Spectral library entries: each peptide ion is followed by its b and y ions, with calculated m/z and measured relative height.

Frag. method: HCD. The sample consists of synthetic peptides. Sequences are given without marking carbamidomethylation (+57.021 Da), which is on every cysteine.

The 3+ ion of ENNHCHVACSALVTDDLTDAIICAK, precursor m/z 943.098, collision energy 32
147.113 [9] y1+
218.150 [17] y2+
378.181 [72] y3+
396.646 [17] b6++
446.180 [24] b7++
481.698 [42] b8++
491.265 [62] y4+
495.195 [11] b4+
561.714 [46] b9++
604.349 [23] y5+
605.230 [54] b10++
640.748 [100] b11++
675.386 [34] y6+
697.290 [32] b12++
746.825 [17] b13++
790.413 [27] y7+
792.284 [29] b6+
962.390 [25] b8+
1004.544 [22] y9+
1119.571 [24] y10+
1122.420 [9] b9+
1234.598 [31] y11+
1280.490 [17] b11+
1335.646 [64] y12+
1393.574 [12] b12+
1434.714 [25] y13+

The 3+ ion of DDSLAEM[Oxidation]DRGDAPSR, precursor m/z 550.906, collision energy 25
175.119 [1] y1+
231.061 [16] b2+
318.093 [15] b3+
359.204 [1] y3+
379.699 [2] y7++
430.241 [5] y4+
431.177 [3] b4+
437.212 [3] y8++
502.214 [2] b5+
510.730 [4] y9++
575.251 [34] y10++
610.770 [100] y11++
667.312 [25] y12++
710.828 [39] y13++
768.341 [1] y14++

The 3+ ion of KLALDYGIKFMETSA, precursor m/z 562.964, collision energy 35
177.087 [100] y2+
242.186 [10] b2+
278.135 [5] y3+
313.223 [8] b3+
352.703 [1] b6++
381.213 [2] b7++
426.307 [11] b4+
541.334 [30] b5+
575.337 [15] b10++
640.857 [13] b11++
704.398 [11] b6+
705.378 [8] b12++
755.902 [4] b13++
761.419 [15] b7+
813.381 [3] y7+
874.503 [32] b8+
1002.598 [6] b9+
1149.667 [1] b10+

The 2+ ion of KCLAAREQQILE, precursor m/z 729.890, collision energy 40
148.060 [82] y1+
261.145 [50] y2+
289.133 [41] b2+
402.217 [13] b3+
415.221 [13] b7++
473.254 [7] b4+
479.250 [43] b8++
529.285 [36] y9++
543.280 [77] b9++
544.291 [13] b5+
585.828 [35] y10++
599.822 [7] b10++
700.392 [16] b6+
915.489 [9] y7+
1057.564 [95] y9+
1085.552 [52] b9+
1170.648 [100] y10+
1198.636 [14] b10+
1330.678 [71] y11+

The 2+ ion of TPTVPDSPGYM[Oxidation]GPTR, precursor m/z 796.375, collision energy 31
175.119 [1] y1+
199.108 [19] b2+
300.155 [23] b3+
373.219 [1] y3+
399.224 [18] b4+
430.241 [3] y4+
447.711 [4] y8++
491.227 [3] y9++
496.277 [1] b5+
577.276 [1] y5+
597.266 [15] y11++
611.304 [1] b6+
646.801 [3] y12++
698.336 [1] b7+
740.340 [1] y6+
745.851 [2] y14++
797.361 [2] y7+
894.414 [13] y8+
981.446 [21] y9+
1096.473 [5] y10+
1193.526 [100] y11+
1292.594 [4] y12+
1393.642 [4] y13+

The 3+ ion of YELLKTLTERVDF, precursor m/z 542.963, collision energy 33
166.086 [16] y1+
281.113 [8] y2+
293.113 [100] b2+
374.716 [2] b6++
380.182 [1] y3+
383.690 [2] y6++
406.197 [19] b3+
519.281 [4] b4+
536.283 [11] y4+
546.303 [11] b9++
554.803 [70] y9++
611.346 [30] y10++
624.353 [4] b10++
665.325 [25] y5+
667.888 [60] y11++
731.401 [7] b12++
732.409 [49] y12++
748.424 [6] b6+
766.373 [66] y6+
879.457 [37] y7+
980.505 [79] y8+
1091.598 [2] b9+
1108.600 [23] y9+
1221.684 [3] y10+

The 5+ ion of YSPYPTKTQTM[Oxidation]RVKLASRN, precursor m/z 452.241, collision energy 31
133.061 [9] y1+
251.103 [18] b2+
348.155 [3] b3+
376.194 [5] y3+
447.231 [12] y4+
474.261 [5] y12+++
516.959 [6] y13+++
550.642 [13] y14+++
560.315 [6] y5+
582.993 [100] y15+++
596.335 [6] y10++
637.347 [18] y16+++
660.364 [5] y11++
710.888 [13] y12++
774.936 [8] y13++
825.459 [9] y14++

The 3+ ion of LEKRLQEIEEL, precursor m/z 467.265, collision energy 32
132.102 [100] y1+
243.134 [77] b2+
261.145 [3] y2+
384.740 [10] b6++
449.261 [44] b7++
505.803 [47] b8++
527.330 [4] b4+
570.325 [41] b9++
634.846 [23] b10++
640.414 [5] b5+
768.473 [25] b6+
897.515 [61] b7+
1010.599 [10] b8+
1139.642 [11] b9+

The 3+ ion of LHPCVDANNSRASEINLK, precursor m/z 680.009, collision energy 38
147.113 [20] y1+
251.150 [100] b2+
260.197 [16] y2+
374.240 [10] y3+
487.324 [6] y4+
508.234 [1] b4+
658.849 [5] y12++
716.363 [4] y13++
765.897 [6] y14++
845.912 [8] y15++
894.439 [18] y16++
1131.612 [1] y10+
1245.655 [4] y11+
1316.692 [7] y12+
1431.719 [7] y13+
1530.787 [4] y14+

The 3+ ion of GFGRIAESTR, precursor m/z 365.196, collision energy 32
175.119 [10] y1+
205.097 [2] b2+
276.167 [2] y2+
363.199 [12] y3+
416.735 [2] y7++
418.220 [2] b4+
445.246 [100] y8++
492.241 [9] y4+
518.780 [4] y9++
563.278 [7] y5+
602.341 [1] b6+
676.362 [5] y6+